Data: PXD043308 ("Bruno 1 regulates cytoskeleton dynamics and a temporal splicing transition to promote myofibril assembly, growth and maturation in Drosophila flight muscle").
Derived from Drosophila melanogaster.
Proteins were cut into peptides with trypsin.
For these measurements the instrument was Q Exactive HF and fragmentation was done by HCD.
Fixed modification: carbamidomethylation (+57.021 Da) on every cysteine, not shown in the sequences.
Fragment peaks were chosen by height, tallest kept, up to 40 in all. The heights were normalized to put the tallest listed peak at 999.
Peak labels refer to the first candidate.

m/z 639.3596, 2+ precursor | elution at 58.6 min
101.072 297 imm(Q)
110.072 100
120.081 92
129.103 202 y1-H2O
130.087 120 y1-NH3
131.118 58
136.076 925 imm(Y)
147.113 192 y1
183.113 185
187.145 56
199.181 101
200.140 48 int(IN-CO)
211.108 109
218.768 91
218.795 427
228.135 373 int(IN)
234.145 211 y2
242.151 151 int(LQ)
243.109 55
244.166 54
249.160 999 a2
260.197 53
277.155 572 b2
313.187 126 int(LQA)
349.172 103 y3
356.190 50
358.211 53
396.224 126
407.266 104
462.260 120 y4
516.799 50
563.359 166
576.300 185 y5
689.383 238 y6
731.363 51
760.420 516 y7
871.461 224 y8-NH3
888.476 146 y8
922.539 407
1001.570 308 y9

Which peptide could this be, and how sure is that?
- YLLQAINLDSK, 0.99

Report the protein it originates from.
FI04003p (CG1371-RA, B9EQR0), residues 279 to 289 (shared; other genes: 2).